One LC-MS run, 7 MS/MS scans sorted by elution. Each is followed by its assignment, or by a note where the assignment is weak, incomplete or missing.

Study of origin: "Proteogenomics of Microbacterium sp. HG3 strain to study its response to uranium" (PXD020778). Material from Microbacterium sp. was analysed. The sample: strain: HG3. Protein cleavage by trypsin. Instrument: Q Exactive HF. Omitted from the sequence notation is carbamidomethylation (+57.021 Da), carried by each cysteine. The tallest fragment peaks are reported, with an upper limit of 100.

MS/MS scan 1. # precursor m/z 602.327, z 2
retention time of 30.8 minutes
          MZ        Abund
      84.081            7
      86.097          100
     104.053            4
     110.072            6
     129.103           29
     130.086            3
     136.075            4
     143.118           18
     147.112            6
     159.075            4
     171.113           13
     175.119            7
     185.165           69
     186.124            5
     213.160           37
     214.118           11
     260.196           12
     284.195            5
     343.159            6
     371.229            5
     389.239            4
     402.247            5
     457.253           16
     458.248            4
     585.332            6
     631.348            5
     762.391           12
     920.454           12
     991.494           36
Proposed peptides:
#1 LVASAMAN[Deamidated]AQVK, 50%
#2 LVASAMANAQ[Deamidated]VK, 45%
The peaks do not settle the modification site.
Peak assignments for the first candidate: imm L/I (86.097) | a2 (185.165) | b2 (213.160) | y10 (991.494) | y1-H2O (129.103) | int(VA-CO) (143.118) | int(VA) (171.113) | y9 (920.454) | y7 (762.391) | imm K-NH3 (84.081) | y1 (147.112) | b3 (284.195) | y6 (631.348) | b4 (371.229) | imm M (104.053) | int(AS) (159.075) | y1-NH3 (130.086)

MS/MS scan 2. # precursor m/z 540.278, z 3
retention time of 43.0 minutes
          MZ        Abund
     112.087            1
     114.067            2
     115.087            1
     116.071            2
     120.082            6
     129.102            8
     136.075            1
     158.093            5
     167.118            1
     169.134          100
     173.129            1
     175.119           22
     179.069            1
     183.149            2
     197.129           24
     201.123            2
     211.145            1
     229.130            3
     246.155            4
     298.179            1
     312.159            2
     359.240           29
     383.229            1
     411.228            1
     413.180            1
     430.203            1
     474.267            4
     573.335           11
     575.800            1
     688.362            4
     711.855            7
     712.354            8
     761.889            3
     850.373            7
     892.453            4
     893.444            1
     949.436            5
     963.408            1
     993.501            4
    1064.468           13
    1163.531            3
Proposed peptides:
#1 PVTGDRTGFDVDIAR, 99%
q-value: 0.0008
Specificity: one end was not made by the enzyme
Residues the ladder does not order: P1-V2, G4-R6, G8-F9
Peak assignments: a2 (169.134) | y3 (359.240) | b2 (197.129) | y1 (175.119) | y5 (573.335) | y13++ iso1 (712.354) | y13++ (711.855) | imm F (120.082) | y1-NH3 (158.093) | y4 (474.267) | y8 (892.453) | y2 (246.155) | y6 (688.362) | y9 (993.501) | y2-NH3 (229.130) | int(VT) (201.123) | int(TGDR) (430.203) | imm R-NH3 (112.087) | b3 (298.179) | int(VT-CO) (173.129)

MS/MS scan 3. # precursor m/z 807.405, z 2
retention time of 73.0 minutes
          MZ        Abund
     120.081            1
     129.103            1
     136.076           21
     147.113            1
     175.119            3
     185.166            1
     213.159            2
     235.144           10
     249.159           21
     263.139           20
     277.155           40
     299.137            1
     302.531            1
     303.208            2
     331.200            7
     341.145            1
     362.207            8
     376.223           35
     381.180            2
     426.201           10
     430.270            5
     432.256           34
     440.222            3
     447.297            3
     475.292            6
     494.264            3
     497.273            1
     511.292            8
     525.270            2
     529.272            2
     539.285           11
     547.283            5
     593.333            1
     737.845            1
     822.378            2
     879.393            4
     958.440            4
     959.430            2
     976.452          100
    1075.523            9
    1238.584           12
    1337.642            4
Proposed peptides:
#1 YLVYVPGGSMN[Deamidated]GISR, 90%
Residues the ladder does not order: Y1-L2, G8-M10, G12-S14
Peak assignments: y10 (976.452) | b2 (277.155) | b3 (376.223) | y4 (432.256) | imm Y (136.076) | a2 (249.159) | int(VY) (263.139) | y12 (1238.584) | b4 (539.285) | int(VY-CO) (235.144) | y11 (1075.523) | int(VYV) (362.207) | a4 (511.292) | int(LVYV) (475.292) | y5 (547.283) | y13 (1337.642) | y10-H2O (958.440) | y9 (879.393) | y1 (175.119) | y10-NH3 (959.430) | y5-H2O (529.272) | y8 (822.378) | int(LV) (213.159) | int(LV-CO) (185.166) | int(PGGS) (299.137)

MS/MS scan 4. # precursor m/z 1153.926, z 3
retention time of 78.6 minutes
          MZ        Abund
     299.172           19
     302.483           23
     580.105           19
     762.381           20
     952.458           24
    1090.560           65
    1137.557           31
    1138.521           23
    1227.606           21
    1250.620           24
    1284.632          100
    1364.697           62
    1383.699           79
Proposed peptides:
#1 VAGALAAEHMADLIGGEGQVAIVGHSQINSTGVER isolated at M+2, 55%
Peak assignments: y12 (1284.632) | y13 (1383.699) | y10 (1090.560) | b12 (1137.557) | b13 (1250.620) | y11 (1227.606) | y7 (762.381) | b4 (299.172)

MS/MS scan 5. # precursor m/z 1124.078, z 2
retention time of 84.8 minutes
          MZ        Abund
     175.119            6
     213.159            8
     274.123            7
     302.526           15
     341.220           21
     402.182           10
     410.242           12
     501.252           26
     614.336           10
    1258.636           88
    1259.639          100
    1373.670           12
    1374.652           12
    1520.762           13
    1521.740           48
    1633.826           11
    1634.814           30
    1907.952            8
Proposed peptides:
#1 VIQCIIFDPAGQ[Deamidated]TTGSLAGAAR, 70%
Peak assignments: y14 iso1 (1259.639) | y14 (1258.636) | b4 (501.252) | b3 (341.220) | y15 (1373.670) | y17 (1633.826) | b5 (614.336) | int(IQC) (402.182) | b2 (213.159) | int(CI) (274.123) | y1 (175.119)

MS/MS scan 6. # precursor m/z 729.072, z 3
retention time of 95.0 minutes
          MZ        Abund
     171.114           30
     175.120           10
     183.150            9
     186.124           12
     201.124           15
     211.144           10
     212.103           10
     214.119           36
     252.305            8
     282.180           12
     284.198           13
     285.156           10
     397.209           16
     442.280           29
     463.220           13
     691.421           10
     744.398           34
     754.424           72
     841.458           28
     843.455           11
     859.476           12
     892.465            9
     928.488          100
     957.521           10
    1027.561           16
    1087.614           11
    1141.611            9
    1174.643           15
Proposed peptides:
#1 LAPLADYLAINVSSPNTPGLR isolated at M+3, 90%
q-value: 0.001
Residues the ladder does not order: L1-P3, L4-Y7, L8-I10, P15-T17, P18-L20
Peak assignments: y9 (928.488) | y7 (754.424) | int(NV) (214.119) | b7 (744.398) | int(GL) (171.114) | y4 (442.280) | y8 (841.458) | y10 (1027.561) | int(PLAD) (397.209) | int(LADY) (463.220) | int(NV-CO) (186.124) | b3 (282.180) | int(PN) (212.103) | int(PL) (211.144) | y1 (175.120) | y11 (1141.611) | int(PL-CO) (183.150)

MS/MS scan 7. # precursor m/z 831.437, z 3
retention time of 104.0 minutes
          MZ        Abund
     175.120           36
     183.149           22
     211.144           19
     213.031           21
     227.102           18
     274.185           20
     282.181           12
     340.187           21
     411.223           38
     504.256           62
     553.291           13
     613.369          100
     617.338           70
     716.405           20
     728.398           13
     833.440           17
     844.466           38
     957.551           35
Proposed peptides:
#1 APLEAAGLDLDELRALDDPLEVR isolated at M+1, 90%
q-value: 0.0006
Residues the ladder does not order: A1-L3, G7-D17, P19-E21
Peak assignments: y5 (613.369) | b4 (411.223) | y1 (175.120) | int(PL-CO) (183.149) | int(PLE) (340.187) | y2 (274.185) | int(PL) (211.144) | y6 (728.398) | b6 (553.291) | b3 (282.181)